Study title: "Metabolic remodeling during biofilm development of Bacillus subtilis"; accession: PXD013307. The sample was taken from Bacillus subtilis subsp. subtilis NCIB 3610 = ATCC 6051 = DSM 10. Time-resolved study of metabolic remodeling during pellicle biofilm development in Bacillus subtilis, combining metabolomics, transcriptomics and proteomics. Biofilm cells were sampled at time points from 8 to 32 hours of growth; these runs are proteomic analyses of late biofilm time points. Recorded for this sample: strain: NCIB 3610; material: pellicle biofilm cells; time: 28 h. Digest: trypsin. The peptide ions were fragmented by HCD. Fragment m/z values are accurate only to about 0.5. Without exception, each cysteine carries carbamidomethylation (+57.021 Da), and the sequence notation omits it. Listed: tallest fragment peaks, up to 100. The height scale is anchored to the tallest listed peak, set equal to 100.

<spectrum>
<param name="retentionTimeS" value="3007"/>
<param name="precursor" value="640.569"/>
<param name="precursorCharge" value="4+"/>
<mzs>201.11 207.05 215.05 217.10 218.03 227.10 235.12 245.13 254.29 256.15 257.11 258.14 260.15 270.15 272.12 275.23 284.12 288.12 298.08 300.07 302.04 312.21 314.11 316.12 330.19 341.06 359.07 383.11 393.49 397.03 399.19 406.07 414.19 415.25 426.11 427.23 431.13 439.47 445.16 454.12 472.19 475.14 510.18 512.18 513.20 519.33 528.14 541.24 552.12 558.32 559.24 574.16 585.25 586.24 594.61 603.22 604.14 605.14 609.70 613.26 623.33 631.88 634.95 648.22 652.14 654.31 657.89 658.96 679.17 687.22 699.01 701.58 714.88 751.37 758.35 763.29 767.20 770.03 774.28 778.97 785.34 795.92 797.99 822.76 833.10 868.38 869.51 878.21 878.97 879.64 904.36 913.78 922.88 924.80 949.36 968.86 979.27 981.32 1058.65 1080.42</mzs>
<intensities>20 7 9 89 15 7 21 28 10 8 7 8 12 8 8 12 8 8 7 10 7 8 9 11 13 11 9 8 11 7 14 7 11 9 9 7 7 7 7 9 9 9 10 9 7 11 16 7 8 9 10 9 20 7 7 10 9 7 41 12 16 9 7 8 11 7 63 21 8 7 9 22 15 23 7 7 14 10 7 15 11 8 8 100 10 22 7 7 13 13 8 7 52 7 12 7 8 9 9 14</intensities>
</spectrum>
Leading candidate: MIAEGTLSLSELPHMADEDIMKK
Chance of being right: 99%
Elemental formula: C109H183N27O37S3
Monoisotopic mass: 2558.2430 Da
Backbone bonds with an ion: 14 of 22
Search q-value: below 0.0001
Neutral mass: 2558.247 Da
Order not shown by the fragments: M1-I2, G5-T6, E11-L12, P13-H14, A16-D17, E18-D19, I20-M21
Marked peaks:
  275.23 y2
  519.33 y4
  763.29 y6
  949.36 y8
  1080.42 y9
  657.89 y11²⁺
  778.97 y13²⁺
  822.76 y14²⁺
  878.97 y15²⁺
  922.88 y16²⁺
  979.27 y17²⁺
  245.13 b2
  316.12 b3
  445.16 b4
  603.22 b6
  623.33 b12²⁺
  258.14 y2-NH3
  227.10 b2-H2O
  298.08 b3-H2O
  585.25 b6-H2O
  785.34 b8-H2O
  217.10 a2
  288.12 a3
  586.24 b6-H2O 13C